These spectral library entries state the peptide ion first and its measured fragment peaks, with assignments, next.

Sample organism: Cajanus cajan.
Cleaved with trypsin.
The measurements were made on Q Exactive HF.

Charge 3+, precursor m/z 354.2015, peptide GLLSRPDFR
760.37  12 y(6)-NH3
742.36  1
734.38  3
733.40  1
717.37  4
716.37  2
673.34  2 y(5)-NH3
637.35  3
569.30  51
552.28  1
551.29  4
534.27  14 y(4)
517.24  3 y(4)-NH3
497.32  10
474.23  1
471.30  2
456.22  16 SRPD internal
445.75  24 y(7)++
437.21  1 y(3)
436.74  3 y(7)-H2O++
416.22  1
389.20  11 y(6)++
384.24  2
369.19  1 RPD internal
357.22  9 LSR internal
352.16  2
345.69  2 y(5)++
340.20  2
329.23  2
322.19  100 y(2)
305.16  9 y(2)-NH3
304.18  2 y(2)-H2O
287.15  2
267.64  1 y(4)++
263.14  1
262.15  1
244.14  3 SR internal
227.11  11
222.53  2
222.52  3
222.50  2
213.09  3 PD internal
209.10  1
202.12  2
201.12  2 LS internal
195.09  1
190.10  7
185.09  1 PD-CO internal
175.12  17 y(1)
173.13  3 LS-CO internal
171.11  5 b(2)
158.09  5 y(1)-NH3
157.11  2 y(1)-H2O
143.12  48 a(2)
Est. probability: 99%

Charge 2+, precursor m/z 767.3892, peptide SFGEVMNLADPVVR
1299.68  9 y(12)
1242.65  3 y(11)
1113.61  14 y(10)
1014.54  41 y(9)
913.50  2
894.47  2
883.50  24 y(8)
866.48  2 y(8)-NH3
769.45  11 y(7)
656.37  16 y(6)
585.34  8 y(5)
532.23  2
470.31  100 y(4)
453.28  6 y(4)-NH3
432.25  5
421.17  6 b(4)
403.16  6 b(4)-H2O
393.18  3 a(4)
358.14  2
334.14  2 FGE internal
302.55  6
292.13  10 b(3)
286.14  9 GEV internal
261.16  3
258.15  2
246.09  2 MN internal
235.11  10 b(2)
229.12  5 EV internal
207.11  29 a(2)
201.12  2 EV-CO internal
191.12  2
187.07  9 GE internal
183.11  2
175.12  16 y(1)
171.11  2
159.08  2 GE-CO internal
148.04  1
147.11  3
136.08  5
130.09  2
130.06  2
Est. probability: 99%

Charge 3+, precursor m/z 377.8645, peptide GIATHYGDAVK
886.45  8
858.45  12
832.42  3
789.39  6 y(7)
778.16  4
773.36  5
755.40  33
745.37  10
727.41  19
716.30  10
698.29  3
656.33  25
652.33  26 y(6)
645.26  15
643.28  5
642.32  16
615.29  3
614.33  20
585.30  10
546.28  16
544.22  11
543.25  19
516.78  9
515.25  3
489.27  10 y(5)
478.23  5
473.18  4 HYGD internal
472.22  6
460.24  6
407.16  5 YGDA internal
395.20  16 y(7)++
383.22  3
336.12  12 YGD internal
317.22  12 y(3)
312.18  4
310.15  14 ATH internal
302.55  6
301.13  5 HY internal
292.14  6 ATH-H2O internal
278.15  16
274.13  4
273.13  4 HY-CO internal
246.18  5 y(2)
244.09  12 GDA internal
239.11  4 TH internal
211.12  4 TH-CO internal
187.11  4
185.16  17
175.12  14
171.11  3 b(2)
157.13  3
147.11  49 y(1)
143.12  4
143.12  100 a(2)
136.08  25 imm Y
130.09  3
130.09  51 y(1)-NH3
Est. probability: 99%